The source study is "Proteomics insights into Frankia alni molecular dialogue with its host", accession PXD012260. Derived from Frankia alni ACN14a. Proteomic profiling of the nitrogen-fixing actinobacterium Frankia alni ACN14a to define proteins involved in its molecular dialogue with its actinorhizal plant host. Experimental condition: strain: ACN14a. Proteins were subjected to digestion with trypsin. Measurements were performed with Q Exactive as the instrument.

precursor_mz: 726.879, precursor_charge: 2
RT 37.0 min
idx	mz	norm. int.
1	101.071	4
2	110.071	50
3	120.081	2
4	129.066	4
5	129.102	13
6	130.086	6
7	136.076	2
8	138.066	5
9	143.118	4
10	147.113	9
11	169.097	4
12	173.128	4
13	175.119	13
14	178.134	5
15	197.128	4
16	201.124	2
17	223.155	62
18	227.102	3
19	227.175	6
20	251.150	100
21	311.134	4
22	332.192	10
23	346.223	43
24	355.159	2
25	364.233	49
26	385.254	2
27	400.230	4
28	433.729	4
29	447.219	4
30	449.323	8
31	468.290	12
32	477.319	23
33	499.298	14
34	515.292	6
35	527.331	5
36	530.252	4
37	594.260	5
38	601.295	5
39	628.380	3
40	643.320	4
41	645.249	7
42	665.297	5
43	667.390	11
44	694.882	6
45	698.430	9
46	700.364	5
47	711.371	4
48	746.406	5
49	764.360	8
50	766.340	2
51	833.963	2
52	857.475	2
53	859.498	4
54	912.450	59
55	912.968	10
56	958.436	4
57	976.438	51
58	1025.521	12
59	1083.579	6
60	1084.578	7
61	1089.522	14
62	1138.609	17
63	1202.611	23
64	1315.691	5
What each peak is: 101.071: Imm-Q, 110.071: Imm-H, 129.102: y1-H2O, 130.086: y1-NH3, 147.113: y1, 223.155: a2, 227.175: internal LI, 251.150: b2, 332.192: y3, 346.223: b3-H2O, 364.233: b3, 447.219: y4, 449.323: a4, 477.319: b4, 594.260: y5, 601.295: y6-CH4SO, 645.249: internal PDVAM(ox)D, 665.297: y6, 694.882: p-CH4SO(2+), 700.364: y7-CH4SO, 764.360: y7, 859.498: b8, 958.436: y9-H2O, 976.438: y9, 1025.521: y10-CH4SO, 1089.522: y10, 1138.609: y11-CH4SO, 1202.611: y11, 1315.691: y12
What it could be: {"HLIIPDVAM(ox)DGQK": "very high, 99%"}
Modifications: oxidation on M9
Theoretical neutral mass: 1451.7443 Da
Explained intensity: 70%
Bond coverage: 10 of 12
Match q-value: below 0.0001
Protein: Probable adenylyltransferase/sulfurtransferase MoeZ (moeB, Q0RD00)
Residues: 24-36